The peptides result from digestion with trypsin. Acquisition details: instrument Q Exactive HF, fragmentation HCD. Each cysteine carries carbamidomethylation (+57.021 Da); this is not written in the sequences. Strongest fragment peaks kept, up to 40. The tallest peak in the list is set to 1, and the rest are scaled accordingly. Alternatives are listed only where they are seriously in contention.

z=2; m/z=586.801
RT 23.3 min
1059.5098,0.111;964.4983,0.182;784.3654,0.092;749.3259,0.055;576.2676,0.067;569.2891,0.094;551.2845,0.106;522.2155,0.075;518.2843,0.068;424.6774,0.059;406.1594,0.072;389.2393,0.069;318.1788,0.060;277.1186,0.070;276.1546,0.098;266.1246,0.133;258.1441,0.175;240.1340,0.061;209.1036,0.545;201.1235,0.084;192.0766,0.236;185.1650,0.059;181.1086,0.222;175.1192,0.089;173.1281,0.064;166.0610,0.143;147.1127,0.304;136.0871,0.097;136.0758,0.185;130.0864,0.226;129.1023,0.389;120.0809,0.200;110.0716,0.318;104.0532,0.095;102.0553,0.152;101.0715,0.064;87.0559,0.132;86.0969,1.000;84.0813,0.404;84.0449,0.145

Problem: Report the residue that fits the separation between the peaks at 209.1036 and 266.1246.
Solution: The residue matching the gap of 57.0210 is glycine (G), residue mass 57.0215.

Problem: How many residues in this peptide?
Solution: 10 residues.

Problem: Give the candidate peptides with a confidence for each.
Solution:
1. AHGLFEEIEK: 0.99

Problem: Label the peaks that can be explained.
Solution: {"imm. L/I": 86.0969, "b_2": 209.1036, "imm. K-NH3": 84.0813, "y_1-H2O": 129.1023, "imm. H": 110.0716, "y_1": 147.1127, "y_1-NH3": 130.0864, "a_2": 181.1086, "imm. F": 120.0809, "y_8": 964.4983, "y_2-H2O": 258.1441, "imm. E": 102.0553, "imm. E-H2O": 84.0449, "b_3": 266.1246, "y_9++": 551.2845, "y_2": 276.1546, "b_7": 784.3654, "internal FEE": 406.1594, "internal FE": 277.1186, "y_3": 389.2393, "y_4": 518.2843, "internal GLF": 318.1788}